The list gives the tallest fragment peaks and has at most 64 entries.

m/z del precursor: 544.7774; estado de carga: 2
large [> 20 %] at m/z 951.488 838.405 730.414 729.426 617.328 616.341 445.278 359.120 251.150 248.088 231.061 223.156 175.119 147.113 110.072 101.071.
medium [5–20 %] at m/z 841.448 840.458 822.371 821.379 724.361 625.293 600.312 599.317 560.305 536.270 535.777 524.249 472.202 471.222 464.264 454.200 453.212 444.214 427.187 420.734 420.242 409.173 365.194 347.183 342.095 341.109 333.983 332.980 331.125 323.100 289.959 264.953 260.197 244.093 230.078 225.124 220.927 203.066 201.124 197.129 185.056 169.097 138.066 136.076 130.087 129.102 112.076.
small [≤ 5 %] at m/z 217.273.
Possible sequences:
#1 HLNVTAYDR | firm, 99%
PTMs: none | Calculated mass: 1087.5411 Da | Precursor error: -0.7 ppm | Intensity explained: 39% | Cleavages seen: 7 of 8 | Protein match: Phage portal protein (KB449_26425, A0ABT6TQL0) | Measured neutral mass: 1087.540 Da
Fragment annotation: 110.072 (imm(H)), 136.076 (imm(Y)), 175.119 (y1), 223.156 (a2), 251.150 (b2), 347.183 (b3-H2O), 365.194 (b3), 453.212 (y3), 464.264 (b4), 524.249 (y4), 535.777 (precursor-H2O²⁺), 536.270 (precursor-NH3²⁺), 625.293 (y5), 724.361 (y6), 821.379 (y7-NH3), 838.405 (y7), 951.488 (y8)

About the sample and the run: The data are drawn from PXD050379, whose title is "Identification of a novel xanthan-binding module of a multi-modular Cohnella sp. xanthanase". The sample was prepared from Cohnella sp. Proteins were proteolysed with trypsin. Spectra were recorded on Q Exactive HF using HCD fragmentation.